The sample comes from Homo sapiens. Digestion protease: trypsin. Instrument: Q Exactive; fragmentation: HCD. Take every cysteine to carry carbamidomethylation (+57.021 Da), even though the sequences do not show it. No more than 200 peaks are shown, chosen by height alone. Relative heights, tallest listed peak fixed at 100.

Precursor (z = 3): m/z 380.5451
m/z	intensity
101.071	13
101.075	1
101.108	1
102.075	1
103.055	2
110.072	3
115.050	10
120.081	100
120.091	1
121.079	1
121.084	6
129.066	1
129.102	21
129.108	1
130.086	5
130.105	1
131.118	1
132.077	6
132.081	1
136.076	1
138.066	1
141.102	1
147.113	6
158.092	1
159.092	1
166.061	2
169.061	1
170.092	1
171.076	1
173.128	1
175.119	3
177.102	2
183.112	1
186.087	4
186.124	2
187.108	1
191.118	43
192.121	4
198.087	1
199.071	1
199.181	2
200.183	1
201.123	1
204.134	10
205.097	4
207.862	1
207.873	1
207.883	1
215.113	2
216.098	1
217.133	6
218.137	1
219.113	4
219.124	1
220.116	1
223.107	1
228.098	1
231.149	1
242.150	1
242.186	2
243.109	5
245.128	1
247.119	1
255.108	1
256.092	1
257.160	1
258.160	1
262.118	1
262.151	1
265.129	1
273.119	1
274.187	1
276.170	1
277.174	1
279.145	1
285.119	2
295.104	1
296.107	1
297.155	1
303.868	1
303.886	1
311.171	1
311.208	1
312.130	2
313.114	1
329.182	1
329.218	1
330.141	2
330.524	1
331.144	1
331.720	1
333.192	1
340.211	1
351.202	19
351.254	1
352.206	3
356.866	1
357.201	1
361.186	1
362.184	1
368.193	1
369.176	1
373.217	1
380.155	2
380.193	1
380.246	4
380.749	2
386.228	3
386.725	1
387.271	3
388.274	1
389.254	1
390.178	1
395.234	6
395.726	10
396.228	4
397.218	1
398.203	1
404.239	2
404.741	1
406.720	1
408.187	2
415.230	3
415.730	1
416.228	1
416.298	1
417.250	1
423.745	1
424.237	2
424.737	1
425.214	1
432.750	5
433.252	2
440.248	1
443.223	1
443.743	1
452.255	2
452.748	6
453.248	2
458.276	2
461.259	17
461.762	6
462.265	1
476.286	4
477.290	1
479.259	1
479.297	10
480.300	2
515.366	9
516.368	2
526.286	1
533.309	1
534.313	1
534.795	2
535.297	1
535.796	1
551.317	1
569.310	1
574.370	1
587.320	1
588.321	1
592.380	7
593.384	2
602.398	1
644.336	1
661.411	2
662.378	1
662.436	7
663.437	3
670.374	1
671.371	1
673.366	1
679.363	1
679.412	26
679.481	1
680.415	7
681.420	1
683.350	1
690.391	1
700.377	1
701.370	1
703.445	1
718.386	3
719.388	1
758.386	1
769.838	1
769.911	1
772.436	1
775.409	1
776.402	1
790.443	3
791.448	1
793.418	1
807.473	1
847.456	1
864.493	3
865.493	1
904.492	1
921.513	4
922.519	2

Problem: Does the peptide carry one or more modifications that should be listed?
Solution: No modifications to list.

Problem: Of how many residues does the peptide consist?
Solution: Residues: 11.

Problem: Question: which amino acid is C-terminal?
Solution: Lysine, K.

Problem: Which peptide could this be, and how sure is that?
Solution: AFGGQSLKFGK (very high)

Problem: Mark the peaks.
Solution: 101.07 imm. Q, 101.11 imm. K, 102.08 imm. Q 13C, 115.05 internal GG, 120.08 imm. F, 121.08 imm. F 13C, 129.10 y1-H2O, 130.09 y1-NH3, 130.11 y1-H2O 13C, 147.11 y1, 158.09 internal GQ-CO, 173.13 internal SL-CO, 177.10 internal FG-CO, 183.11 internal SL-H2O, 186.09 internal GQ, 186.12 y2-H2O, 187.11 y2-NH3, 191.12 a2, 192.12 a2 13C, 198.09 internal QS-H2O, 201.12 internal SL, 204.13 y2, 205.10 internal FG, 216.10 internal QS, 219.11 b2, 220.12 b2 13C, 242.19 internal LK, 243.11 internal GGQ, 255.11 internal GQS-H2O, 262.12 internal FGG, 273.12 internal GQS, 276.17 internal KF, 277.17 internal KF 13C, 311.17 internal QSL-H2O, 311.21 internal SLK-H2O, 329.18 internal QSL, 329.22 internal SLK, 330.14 internal GGQS, 331.14 internal GGQS 13C, 333.19 y3-H2O, 340.21 y6++, 351.20 y3, 352.21 y3 13C, 356.87 y10+++, 389.25 internal LKF, 390.18 internal FGGQ, 395.23 y7-H2O++, 395.73 y7-NH3++, 396.23 y7-NH3++ 13C, 404.24 y7++, 404.74 y7++ 13C, 423.75 y8-H2O++, 424.24 y8-NH3++, 424.74 y8-NH3++ 13C, 432.75 y8++, 433.25 y8++ 13C, 452.26 y9-H2O++, 452.75 y9-NH3++, 453.25 y9-NH3++ 13C, 461.26 y9++, 461.76 y9++ 13C, 462.27 y9++ 13C2, 476.29 internal SLKF, 477.29 internal SLKF 13C, 479.30 y4, 480.30 y4 13C, 526.29 y10-NH3++, 534.80 y10++, 535.30 y10++ 13C, 535.80 y10++ 13C2, 592.38 y5, 593.38 y5 13C, 679.41 y6, 680.42 y6 13C, 681.42 y6 13C2, 790.44 y7-NH3, 791.45 y7-NH3 13C, 807.47 y7, 864.49 y8, 865.49 y8 13C, 904.49 y9-NH3, 921.51 y9, 922.52 y9 13C